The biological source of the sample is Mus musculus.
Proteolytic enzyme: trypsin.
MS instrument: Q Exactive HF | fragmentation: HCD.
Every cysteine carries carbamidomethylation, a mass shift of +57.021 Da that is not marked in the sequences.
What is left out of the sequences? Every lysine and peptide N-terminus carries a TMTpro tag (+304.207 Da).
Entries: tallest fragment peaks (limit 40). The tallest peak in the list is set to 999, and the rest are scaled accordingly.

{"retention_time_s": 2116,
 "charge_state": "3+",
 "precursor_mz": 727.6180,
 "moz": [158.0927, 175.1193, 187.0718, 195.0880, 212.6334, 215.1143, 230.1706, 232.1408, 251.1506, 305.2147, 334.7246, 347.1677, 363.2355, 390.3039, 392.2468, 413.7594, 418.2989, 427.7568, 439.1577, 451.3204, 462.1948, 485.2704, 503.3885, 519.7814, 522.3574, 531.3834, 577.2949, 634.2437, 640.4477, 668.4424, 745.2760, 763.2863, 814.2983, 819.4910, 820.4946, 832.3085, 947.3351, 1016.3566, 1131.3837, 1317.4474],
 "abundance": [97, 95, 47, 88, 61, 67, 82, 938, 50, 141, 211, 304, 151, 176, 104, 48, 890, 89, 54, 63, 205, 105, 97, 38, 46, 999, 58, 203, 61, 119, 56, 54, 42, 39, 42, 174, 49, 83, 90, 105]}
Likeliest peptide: LIHGEDS[+79.9663]DS[+79.9663]EGDDDGR
How sure: 99%
Mods: phosphorylation on S7 and phosphorylation on S9
Mass error: +2.4 ppm
Explained intensity: 87%
Bond coverage: 12 of 15
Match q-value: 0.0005
Protein match: (E3-independent) E2 ubiquitin-conjugating enzyme UBE2O (Ube2o, Q6ZPJ3)
Measured neutral mass: 2179.832 Da
Labelled peaks:
531.3834	b_2
232.1408	y_2
418.2989	b_1
347.1677	y_3
334.7246	b_3++
462.1948	y_4
634.2437	y_6
390.3039	a_1
832.3085	y_8-H3PO4
363.2355	b_4++
305.2147	intact tag
668.4424	b_3
485.2704	b_6++
158.0927	y_1-NH3
503.3885	a_2
175.1193	y_1
427.7568	b_5++
195.0880	int(HG)
215.1143	y_2-NH3
640.4477	a_3
577.2949	b_8-H3PO4++
745.2760	y_7-H2O
763.2863	y_7
439.1577	int(HGED)
251.1506	int(IH)
947.3351	y_9-H3PO4
187.0718	int(GE)
519.7814	b_7-H3PO4++